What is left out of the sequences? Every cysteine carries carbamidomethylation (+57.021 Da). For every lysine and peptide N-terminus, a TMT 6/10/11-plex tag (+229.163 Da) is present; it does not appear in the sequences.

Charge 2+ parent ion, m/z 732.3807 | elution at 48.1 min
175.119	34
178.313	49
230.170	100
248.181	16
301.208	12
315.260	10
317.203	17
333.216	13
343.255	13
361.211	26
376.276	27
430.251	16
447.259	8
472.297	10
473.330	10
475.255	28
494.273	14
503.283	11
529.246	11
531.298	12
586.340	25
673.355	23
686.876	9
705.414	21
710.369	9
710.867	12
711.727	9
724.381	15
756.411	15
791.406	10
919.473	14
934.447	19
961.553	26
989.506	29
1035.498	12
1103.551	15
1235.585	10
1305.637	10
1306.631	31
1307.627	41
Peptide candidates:
1. MNPTPAETFAR (99%)
Mass error: +1.8 ppm
Bond coverage: 5 of 10
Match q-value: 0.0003
Neutral mass: 1462.747 Da
Interpreted peaks: tag ion 230.170, y1 175.119, y9 989.506, b2 475.255, b1 361.211, b4 673.355, y10 1103.551, y4 494.273, a1 333.216, y7 791.406, a2 447.259

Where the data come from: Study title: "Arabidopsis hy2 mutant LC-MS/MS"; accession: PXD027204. The biological material was derived from Arabidopsis thaliana. Digest: trypsin. The mass spectrometer used was Orbitrap Fusion Lumos, with HCD as the fragmentation method.